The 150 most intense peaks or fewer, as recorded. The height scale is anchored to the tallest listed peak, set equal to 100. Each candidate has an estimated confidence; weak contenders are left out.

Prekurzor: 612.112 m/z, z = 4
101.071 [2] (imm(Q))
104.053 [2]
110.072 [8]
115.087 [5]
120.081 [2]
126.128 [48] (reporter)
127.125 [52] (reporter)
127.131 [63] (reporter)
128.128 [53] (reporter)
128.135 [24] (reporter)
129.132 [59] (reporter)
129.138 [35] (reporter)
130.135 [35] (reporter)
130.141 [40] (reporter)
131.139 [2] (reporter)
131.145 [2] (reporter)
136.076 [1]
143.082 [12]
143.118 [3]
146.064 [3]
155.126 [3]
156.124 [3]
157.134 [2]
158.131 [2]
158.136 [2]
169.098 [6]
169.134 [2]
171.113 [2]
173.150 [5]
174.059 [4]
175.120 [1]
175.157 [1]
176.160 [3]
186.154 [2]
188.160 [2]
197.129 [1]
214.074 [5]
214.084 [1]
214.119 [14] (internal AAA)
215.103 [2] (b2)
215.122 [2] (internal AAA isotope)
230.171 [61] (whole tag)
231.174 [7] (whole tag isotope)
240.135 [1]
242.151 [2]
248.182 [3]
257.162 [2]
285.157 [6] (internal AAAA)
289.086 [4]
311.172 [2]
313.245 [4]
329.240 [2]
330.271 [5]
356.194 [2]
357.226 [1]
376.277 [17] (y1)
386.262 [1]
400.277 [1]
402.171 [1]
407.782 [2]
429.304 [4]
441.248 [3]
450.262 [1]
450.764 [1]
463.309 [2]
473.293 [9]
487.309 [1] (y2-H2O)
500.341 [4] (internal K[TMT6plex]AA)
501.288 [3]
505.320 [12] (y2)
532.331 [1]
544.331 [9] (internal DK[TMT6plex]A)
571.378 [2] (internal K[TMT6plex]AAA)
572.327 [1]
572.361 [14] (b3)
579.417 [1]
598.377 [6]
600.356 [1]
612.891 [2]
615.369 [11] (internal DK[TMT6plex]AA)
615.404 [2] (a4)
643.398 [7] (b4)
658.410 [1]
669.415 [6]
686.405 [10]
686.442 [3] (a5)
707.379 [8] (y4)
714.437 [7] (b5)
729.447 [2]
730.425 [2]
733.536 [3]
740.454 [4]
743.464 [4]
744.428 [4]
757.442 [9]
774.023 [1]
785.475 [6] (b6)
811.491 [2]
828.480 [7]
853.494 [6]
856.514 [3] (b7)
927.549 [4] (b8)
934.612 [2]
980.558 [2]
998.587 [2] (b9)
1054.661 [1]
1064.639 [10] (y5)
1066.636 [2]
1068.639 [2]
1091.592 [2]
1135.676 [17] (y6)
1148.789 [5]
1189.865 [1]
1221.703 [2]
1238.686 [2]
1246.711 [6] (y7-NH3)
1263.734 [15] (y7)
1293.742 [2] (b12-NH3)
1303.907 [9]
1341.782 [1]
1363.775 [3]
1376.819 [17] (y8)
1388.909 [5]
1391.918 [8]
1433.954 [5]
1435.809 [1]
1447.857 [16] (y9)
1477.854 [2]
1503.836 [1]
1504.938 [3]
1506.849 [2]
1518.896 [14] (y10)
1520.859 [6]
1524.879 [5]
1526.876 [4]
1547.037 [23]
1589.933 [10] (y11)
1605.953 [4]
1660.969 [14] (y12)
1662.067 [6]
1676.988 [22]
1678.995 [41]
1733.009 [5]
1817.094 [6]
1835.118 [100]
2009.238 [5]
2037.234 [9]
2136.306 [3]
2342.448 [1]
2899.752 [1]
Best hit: VDK[TMT6plex]AAAAAAALQAK[TMT6plex]SDEK[TMT6plex] - 99%
Modified residues: a TMT 6/10/11-plex tag on K3, a TMT 6/10/11-plex tag on K14 and a TMT 6/10/11-plex tag on K18
Chemical formula: C98[13C]12H188N25[15N]3O33
Calculated monoisotopic mass: 2444.4207 Da
Bonds covered: 15 of 17
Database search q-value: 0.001
Observed mass: 2444.419 Da
Order not fixed by the main ion series: V1-D2, S15-D16

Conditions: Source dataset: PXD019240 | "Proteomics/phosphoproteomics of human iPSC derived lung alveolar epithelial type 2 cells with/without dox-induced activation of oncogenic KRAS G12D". Taxonomy: Homo sapiens. Sample conditions: strain: iPSC line with NKX2-1 GFP and SFTPC tdTomato reporters; material: iPSC-derived alveolar epithelial type 2 cells; genotype: doxycycline-inducible KRAS G12D in AAVS1; extract: whole proteome; tmt mix: doxycycline vs vehicle. Peptides were produced with trypsin as the protease. What were the spectra measured on? Q Exactive HF-X. Fragment peaks have been charge-reduced to 1+ wherever their charge could be determined.